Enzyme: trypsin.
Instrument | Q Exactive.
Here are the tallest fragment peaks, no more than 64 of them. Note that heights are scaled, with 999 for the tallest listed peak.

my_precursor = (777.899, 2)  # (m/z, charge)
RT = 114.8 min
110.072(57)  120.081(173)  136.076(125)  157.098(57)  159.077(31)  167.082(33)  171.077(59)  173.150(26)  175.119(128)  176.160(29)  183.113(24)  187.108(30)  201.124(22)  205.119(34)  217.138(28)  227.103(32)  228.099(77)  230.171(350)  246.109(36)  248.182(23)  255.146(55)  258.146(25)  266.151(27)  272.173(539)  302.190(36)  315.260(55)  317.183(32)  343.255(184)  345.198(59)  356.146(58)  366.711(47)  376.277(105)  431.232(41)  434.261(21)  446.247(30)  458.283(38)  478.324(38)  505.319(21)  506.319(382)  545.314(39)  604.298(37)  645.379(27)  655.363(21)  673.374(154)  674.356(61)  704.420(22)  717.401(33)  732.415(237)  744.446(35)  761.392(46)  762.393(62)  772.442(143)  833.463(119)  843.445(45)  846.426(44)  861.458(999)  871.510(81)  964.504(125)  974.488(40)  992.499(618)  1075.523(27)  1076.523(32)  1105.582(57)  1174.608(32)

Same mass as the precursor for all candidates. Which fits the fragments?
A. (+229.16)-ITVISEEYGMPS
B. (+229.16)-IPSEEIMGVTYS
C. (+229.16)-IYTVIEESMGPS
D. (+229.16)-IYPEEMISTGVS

Option D.

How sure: secure
Ions assigned: 136.076 = immonium Y, 157.098 = internal GV, 159.077 = internal TG, 183.113 = internal IS-H2O, 187.108 = y2-H2O, 201.124 = internal IS, 205.119 = y2, 227.103 = internal PE, 228.099 = internal STG-H2O, 230.171 = cleaved tag, 246.109 = internal STG, 258.146 = internal TGV, 315.260 = a1, 343.255 = b1, 356.146 = internal PEE, 478.324 = a2, 506.319 = b2, 704.420 = a4, 732.415 = b4, 833.463 = a5, 843.445 = b5-H2O, 861.458 = b5, 964.504 = a6, 974.488 = b6-H2O, 992.499 = b6, 1105.582 = b7, 1174.608 = b8-H2O